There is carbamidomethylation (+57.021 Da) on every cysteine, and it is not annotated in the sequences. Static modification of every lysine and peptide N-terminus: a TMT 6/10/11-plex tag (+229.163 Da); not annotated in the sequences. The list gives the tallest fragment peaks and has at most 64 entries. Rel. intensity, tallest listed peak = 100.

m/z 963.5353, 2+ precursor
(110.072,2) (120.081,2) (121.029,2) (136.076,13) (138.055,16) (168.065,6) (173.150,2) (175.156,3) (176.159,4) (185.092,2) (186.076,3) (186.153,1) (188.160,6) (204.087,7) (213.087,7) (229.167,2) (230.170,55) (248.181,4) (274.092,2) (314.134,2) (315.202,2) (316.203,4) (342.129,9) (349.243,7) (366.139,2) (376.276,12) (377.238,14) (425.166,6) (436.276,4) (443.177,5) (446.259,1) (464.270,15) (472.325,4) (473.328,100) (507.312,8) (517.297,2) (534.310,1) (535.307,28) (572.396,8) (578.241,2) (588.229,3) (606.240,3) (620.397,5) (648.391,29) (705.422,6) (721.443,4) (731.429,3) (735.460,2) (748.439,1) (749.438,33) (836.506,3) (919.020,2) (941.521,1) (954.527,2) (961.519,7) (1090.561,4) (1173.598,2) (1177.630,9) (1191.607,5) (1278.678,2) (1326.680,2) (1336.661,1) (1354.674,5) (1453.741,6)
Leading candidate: FSALTPDETYVPK, probability 99%
Precursor error: +0.5 ppm; Bond coverage: 11 of 12; Protein: Albumin (ALB, P02769); Protein positions: 511-523; Cleavage: one end was not made by the enzyme; Residues the ladder does not order: P6-D7
Annotated peaks: 120.081 = imm(F), 136.076 = imm(Y), 185.092 = PD-CO internal, 213.087 = PD internal, 230.170 = cleaved tag, 314.134 = TPD internal, 342.129 = PDE internal, 349.243 = a1, 376.276 = y1, 377.238 = b1, 436.276 = a2, 443.177 = TPDE internal, 446.259 = b2-H2O, 464.270 = b2, 473.328 = y2, 507.312 = a3, 517.297 = b3-H2O, 535.307 = b3, 572.396 = y3, 606.240 = PDETY internal, 620.397 = a4, 648.391 = b4, 721.443 = a5, 731.429 = b5-H2O, 735.460 = y4, 749.438 = b5, 836.506 = y5, 954.527 = p-H2O++, 961.519 = b7, 1090.561 = b8, 1173.598 = b9-H2O, 1177.630 = y8, 1191.607 = b9, 1278.678 = y9, 1326.680 = a10, 1336.661 = b10-H2O, 1354.674 = b10, 1453.741 = b11

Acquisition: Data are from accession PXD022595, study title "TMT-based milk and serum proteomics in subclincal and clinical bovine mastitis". Species sampled: Bos taurus. Sample conditions: material: serum. Proteins were cut into peptides with trypsin. These spectra were measured on Q Exactive.